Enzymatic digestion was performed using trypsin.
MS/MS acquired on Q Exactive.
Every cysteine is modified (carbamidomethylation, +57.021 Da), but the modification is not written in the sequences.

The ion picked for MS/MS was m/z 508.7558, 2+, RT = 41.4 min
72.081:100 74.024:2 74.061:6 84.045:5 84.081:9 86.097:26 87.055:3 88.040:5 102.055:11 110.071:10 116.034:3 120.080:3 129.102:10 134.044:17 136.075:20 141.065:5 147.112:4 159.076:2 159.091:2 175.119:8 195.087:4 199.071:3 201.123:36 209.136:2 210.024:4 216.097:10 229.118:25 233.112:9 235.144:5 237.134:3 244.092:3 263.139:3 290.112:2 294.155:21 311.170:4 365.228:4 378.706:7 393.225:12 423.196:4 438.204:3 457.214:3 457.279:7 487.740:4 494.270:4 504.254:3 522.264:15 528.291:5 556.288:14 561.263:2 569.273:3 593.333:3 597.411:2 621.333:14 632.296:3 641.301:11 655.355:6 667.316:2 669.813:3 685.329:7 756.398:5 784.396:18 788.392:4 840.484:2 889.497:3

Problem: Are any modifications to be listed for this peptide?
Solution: No.

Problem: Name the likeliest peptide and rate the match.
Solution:
  VEVGHVYVD, probability 99%

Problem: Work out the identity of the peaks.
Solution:
y1 134.044
y2 233.112
y5 632.296
y7 788.392
b2 229.118
b5 522.264
b6 621.333
b6++ 311.170
b7 784.396
y1-H2O 116.034
b5-H2O 504.254
a2 201.123
a5 494.270
a7 756.398
internal GH 195.087
internal VY-CO 235.144
internal HV 237.134
internal VY 263.139
internal VGH 294.155
internal VGHV 393.225
internal EVGH 423.196
internal GHVY 457.214
immonium V 72.081
immonium E-H2O 84.045
immonium D 88.040
immonium E 102.055
immonium H 110.071
immonium Y 136.075

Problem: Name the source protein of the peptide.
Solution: Ribonuclease J (rnj, A0A9R0UBD9), residues 427 to 435.

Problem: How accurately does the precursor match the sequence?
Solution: The theoretical value, m/z 508.7560, yields a relative error of -0.4 ppm.

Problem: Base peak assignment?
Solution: That peak, m/z 72.081, is immonium V: the immonium ion of valine.